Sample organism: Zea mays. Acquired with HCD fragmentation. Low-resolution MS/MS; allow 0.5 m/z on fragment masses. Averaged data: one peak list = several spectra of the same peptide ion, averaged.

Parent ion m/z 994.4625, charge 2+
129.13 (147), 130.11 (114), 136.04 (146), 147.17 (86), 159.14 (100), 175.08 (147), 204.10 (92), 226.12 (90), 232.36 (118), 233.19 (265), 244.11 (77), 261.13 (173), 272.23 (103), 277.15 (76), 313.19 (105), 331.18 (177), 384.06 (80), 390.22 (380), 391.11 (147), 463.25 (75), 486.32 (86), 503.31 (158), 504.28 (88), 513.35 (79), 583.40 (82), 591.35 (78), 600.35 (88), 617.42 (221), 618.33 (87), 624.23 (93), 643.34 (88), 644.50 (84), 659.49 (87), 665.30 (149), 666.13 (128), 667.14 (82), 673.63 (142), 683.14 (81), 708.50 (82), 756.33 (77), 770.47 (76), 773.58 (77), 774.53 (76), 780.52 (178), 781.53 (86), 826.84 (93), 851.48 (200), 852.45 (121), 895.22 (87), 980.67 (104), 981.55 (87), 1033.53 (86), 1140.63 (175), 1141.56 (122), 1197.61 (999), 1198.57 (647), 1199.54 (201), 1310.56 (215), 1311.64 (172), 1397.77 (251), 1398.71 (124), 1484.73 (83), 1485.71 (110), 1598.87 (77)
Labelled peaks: 175.08: y1, 232.36: y2, 503.31: y5, 617.42: y6, 780.52: y7, 851.48: y8, 980.67: y9, 1140.63: y10, 1197.61: y11, 1310.56: y12, 1397.77: y13, 1484.73: y14, 261.13: b2, 591.35: b5, 1485.71: b13, 600.35: y6-NH3, 244.11: b2-NH3, 773.58: b7-H2O, 233.19: a2, 390.22: y4 or b3, 486.32: b4-H2O or y5-NH3, 136.04: Imm-Y, 618.33: y6+i, 781.53: y7+i, 852.45: y8+i, 1141.56: y10+i, 1198.57: y11+i, 1311.64: y12+i, 1398.71: y13+i
Proposed peptide: LFENSSIGC[Carbamidomethyl]EAYNLGTGR [99%]
Mods: carbamidomethylation on C9
Calculated mass: 1986.9105 Da
Matched intensity: 62%
Bond coverage: 13 of 17